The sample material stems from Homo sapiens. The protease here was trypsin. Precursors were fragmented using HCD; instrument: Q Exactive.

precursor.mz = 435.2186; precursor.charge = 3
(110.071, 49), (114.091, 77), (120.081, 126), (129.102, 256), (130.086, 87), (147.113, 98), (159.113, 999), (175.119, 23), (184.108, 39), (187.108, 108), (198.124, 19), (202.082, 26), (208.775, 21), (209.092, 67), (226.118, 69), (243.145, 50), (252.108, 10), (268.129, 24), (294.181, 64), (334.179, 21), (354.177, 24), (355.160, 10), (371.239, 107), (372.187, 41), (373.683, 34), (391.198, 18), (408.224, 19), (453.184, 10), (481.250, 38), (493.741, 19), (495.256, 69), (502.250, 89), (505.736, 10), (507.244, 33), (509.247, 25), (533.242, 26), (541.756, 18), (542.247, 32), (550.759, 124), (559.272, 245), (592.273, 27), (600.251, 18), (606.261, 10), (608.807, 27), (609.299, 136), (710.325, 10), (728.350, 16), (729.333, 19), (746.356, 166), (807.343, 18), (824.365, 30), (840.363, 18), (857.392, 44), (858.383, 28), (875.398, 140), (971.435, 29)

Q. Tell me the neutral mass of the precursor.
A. The neutral mass is 1302.634 Da, from (m/z − 1.00728) × 3.

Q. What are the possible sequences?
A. SVNKEHNSNFK [0.99]

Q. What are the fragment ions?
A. a2+ = 159.113, y1-H2O+ = 129.102, y9++ = 559.272, y6+ = 746.356, y7+ = 875.398, y5+ = 609.299, immonium F = 120.081, y9-NH3++ = 550.759, b2+ = 187.108, y1+ = 147.113, y8++ = 502.250, y1-NH3+ = 130.086, y4+ = 495.256, y2+ = 294.181, NK internal = 243.145, immonium H = 110.071, y7-H2O+ = 857.392, NKE internal = 372.187, y6++ = 373.683, y10++ = 608.807, y5-NH3+ = 592.273, NS internal = 202.082, NKEH internal = 509.247, NKE-H2O internal = 354.177, y6-NH3+ = 729.333, y8-NH3++ = 493.741, y3+ = 408.224, y3-NH3+ = 391.198, y6-H2O+ = 728.350, HN internal = 252.108, b9++ = 505.736, HNSN internal = 453.184

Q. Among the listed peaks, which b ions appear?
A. b2 and b9.